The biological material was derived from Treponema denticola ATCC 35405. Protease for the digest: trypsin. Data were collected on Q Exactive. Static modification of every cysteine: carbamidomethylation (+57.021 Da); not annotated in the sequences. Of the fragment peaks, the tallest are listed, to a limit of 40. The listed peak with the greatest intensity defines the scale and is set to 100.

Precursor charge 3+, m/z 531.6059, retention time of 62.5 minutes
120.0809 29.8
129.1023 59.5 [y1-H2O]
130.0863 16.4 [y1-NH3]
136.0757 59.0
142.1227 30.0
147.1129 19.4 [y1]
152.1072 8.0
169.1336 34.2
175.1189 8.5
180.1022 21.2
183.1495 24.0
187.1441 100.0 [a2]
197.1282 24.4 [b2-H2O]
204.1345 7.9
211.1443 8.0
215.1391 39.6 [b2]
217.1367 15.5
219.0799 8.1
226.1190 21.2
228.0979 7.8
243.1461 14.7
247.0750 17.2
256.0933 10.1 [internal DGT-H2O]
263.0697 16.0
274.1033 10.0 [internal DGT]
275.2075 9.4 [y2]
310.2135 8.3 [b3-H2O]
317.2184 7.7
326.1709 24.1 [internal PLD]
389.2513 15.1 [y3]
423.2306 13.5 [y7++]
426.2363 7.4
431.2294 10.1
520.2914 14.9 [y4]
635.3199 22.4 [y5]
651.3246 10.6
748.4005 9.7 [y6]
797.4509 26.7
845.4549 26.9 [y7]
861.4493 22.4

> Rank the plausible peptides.
1. ITLM[+15.9949]DGTPLDMNKK (99%)

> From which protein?
5'-nucleotidase family protein (TDE_2257, Q73KG1), residues 463 to 476.

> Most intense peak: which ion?
m/z 187.1441 corresponds to a2, i.e. the first 2 residues (IT), charge 1+, minus CO.